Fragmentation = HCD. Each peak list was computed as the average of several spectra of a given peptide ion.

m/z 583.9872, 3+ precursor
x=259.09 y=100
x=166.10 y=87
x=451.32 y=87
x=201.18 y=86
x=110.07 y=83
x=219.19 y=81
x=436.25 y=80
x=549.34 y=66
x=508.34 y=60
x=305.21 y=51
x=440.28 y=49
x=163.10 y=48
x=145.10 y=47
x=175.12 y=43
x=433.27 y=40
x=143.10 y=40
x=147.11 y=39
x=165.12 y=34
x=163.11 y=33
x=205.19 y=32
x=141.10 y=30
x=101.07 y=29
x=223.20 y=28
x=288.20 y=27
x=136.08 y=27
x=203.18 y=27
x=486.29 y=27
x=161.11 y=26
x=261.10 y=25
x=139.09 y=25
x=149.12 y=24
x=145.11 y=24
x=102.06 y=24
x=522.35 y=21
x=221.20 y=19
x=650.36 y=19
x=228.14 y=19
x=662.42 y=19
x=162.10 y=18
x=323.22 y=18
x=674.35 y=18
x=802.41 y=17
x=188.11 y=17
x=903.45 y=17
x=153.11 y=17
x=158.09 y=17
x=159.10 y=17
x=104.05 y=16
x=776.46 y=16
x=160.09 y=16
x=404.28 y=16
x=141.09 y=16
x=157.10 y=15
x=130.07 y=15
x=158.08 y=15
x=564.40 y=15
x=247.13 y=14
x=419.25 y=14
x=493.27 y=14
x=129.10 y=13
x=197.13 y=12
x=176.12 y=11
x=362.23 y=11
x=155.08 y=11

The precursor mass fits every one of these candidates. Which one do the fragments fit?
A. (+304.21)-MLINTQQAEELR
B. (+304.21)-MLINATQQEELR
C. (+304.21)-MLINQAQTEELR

B, (+304.21)-MLINATQQEELR. b and y ions matched to peaks: 6 for A, 9 for B and 6 for C.

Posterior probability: 99%
Fragment matches: y1+ 175.12, y2+ 288.20, y5+ 674.35, y6+ 802.41, y7+ 903.45, b1+ 436.25, b2+ 549.34, b3+ 662.42, b4+ 776.46, y1-NH3+ 158.09, Imm-Q 101.07, Imm-E 102.06, Imm-M 104.05, tag ion 305.21